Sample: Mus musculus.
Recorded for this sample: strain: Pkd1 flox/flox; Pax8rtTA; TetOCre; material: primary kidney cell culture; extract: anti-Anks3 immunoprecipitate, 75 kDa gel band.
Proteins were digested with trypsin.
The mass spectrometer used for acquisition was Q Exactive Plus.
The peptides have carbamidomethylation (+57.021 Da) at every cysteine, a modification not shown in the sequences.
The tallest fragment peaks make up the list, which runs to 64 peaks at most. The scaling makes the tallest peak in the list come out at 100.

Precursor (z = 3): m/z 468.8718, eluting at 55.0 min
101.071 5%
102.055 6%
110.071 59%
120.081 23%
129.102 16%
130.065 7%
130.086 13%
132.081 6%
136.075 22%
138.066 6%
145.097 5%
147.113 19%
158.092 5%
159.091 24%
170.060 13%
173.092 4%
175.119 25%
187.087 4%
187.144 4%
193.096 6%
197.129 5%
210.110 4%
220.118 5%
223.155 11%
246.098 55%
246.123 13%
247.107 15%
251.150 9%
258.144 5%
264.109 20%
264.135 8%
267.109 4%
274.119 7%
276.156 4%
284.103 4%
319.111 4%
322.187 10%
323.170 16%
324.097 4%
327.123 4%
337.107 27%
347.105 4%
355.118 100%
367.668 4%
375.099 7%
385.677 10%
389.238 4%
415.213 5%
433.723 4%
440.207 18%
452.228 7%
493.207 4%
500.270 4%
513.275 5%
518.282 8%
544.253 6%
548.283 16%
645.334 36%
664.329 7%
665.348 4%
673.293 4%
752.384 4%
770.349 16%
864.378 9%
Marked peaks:
m/z 110.07: imm H
m/z 159.09: imm W
m/z 136.08: imm Y
m/z 147.11: y1+
m/z 129.10: y1-H2O+
m/z 770.35: y6+
m/z 130.09: y1-NH3+
m/z 385.68: y6++
m/z 544.25: y4+
m/z 102.06: imm E
m/z 415.21: y3+
m/z 284.10: b2-NH3+
m/z 673.29: y5+
Sequences that fit:
1) WNGYNPEEHMK: 99%
Theoretical neutral mass: 1403.5928 Da; Error: +0.5 ppm; Matched intensity: 26%; Cleavages seen: 5 of 10; Protein match: Pre-mRNA-splicing factor SLU7 (Slu7, Q8BHJ9); Residues: 170-180; Measured neutral mass: 1403.594 Da